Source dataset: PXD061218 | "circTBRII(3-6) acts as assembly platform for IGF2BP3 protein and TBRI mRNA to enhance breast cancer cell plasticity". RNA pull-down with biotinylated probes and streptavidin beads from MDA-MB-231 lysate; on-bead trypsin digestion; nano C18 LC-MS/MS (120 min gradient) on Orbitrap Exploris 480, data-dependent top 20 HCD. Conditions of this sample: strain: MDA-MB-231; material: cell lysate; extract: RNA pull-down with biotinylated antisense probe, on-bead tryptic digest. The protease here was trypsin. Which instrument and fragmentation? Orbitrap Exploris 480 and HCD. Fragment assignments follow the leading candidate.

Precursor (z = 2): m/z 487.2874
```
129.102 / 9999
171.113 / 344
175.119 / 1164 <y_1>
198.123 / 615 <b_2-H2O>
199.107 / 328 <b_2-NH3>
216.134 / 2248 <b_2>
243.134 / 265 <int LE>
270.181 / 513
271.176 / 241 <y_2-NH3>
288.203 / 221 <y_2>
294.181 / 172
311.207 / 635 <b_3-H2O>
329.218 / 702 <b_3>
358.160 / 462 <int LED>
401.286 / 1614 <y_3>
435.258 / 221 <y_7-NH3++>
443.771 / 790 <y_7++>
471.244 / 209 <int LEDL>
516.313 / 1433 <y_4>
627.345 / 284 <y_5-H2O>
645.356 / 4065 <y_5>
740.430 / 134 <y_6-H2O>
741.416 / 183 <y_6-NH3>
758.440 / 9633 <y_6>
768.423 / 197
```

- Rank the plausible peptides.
  SKLEDLLR
Assignment confidence: 0.99

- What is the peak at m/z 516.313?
  It is y_4 at m/z 516.313: the last 4 residues (DLLR), charge 1+.

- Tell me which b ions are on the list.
  b2 and b3.